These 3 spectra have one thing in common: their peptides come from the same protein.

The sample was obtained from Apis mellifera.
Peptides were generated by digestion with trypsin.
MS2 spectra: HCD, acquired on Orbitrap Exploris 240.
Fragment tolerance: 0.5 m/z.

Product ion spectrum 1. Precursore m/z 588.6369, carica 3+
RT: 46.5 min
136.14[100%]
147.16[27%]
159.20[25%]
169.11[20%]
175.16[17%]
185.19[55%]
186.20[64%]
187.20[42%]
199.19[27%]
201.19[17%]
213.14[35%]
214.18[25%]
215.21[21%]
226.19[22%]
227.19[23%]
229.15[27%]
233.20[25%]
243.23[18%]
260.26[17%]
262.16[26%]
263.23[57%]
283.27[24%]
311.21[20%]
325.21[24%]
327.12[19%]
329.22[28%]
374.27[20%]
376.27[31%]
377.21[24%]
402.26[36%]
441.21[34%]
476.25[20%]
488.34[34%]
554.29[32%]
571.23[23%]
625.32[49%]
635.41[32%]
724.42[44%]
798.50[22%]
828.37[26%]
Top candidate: TSDHIAVLEYFNNLK [99%]
Ions assigned: 147.16 = y1+ | 260.26 = y2+ | 374.27 = y3+ | 488.34 = y4+ | 635.41 = y5+ | 798.50 = y6+ | 441.21 = b4+ | 554.29 = b5+ | 625.32 = b6+ | 724.42 = b7+ | 243.23 = y2-NH3+ | 136.14 = imm Y

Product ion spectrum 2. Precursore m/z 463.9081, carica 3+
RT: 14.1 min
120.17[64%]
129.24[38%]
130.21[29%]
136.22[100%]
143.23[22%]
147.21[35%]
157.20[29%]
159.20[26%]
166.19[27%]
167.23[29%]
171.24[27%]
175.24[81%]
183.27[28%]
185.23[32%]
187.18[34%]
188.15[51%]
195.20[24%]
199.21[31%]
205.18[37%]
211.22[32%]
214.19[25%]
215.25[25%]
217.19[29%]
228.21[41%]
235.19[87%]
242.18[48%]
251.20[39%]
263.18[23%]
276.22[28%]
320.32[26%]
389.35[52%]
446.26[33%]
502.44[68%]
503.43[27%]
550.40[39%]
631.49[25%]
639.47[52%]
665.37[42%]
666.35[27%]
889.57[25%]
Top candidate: VQSGESYHLITR [99%]
Ions assigned: 175.24 = y1+ | 276.22 = y2+ | 389.35 = y3+ | 195.20 = y3++ | 502.44 = y4+ | 639.47 = y5+ | 320.32 = y5++ | 889.57 = y7+ | 228.21 = b2+ | 157.20 = y1-H2O+ | 211.22 = b2-NH3+ | 136.22 = imm Y | 503.43 = y4+ M+1

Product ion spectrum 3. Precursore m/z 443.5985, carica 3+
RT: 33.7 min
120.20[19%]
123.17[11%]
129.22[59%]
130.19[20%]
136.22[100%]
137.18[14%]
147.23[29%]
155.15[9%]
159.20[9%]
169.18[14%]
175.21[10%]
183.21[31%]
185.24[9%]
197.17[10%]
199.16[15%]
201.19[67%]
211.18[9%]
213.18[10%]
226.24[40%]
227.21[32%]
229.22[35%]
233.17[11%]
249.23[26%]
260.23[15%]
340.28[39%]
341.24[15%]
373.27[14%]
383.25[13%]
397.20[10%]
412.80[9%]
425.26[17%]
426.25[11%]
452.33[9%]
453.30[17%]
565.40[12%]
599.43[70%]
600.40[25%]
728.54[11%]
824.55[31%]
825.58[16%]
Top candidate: LDLYPKPEILK [99%]
Ions assigned: 147.23 = y1+ | 260.23 = y2+ | 373.27 = y3+ | 599.43 = y5+ | 824.55 = y7+ | 412.80 = y7++ | 229.22 = b2+ | 129.22 = y1-H2O+ | 211.18 = b2-H2O+ | 201.19 = a2+ | 136.22 = imm Y | 600.40 = y5+ M+1 | 825.58 = y7+ M+1

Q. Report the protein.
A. ATP-dependent RNA helicase DHX30 (LOC726077, A0A7M7MP63).

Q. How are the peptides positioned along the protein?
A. VQSGESYHLITR (530-541), LDLYPKPEILK (547-557), TSDHIAVLEYFNNLK (678-692).

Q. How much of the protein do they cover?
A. Sequence coverage: 38/947 residues, 4%.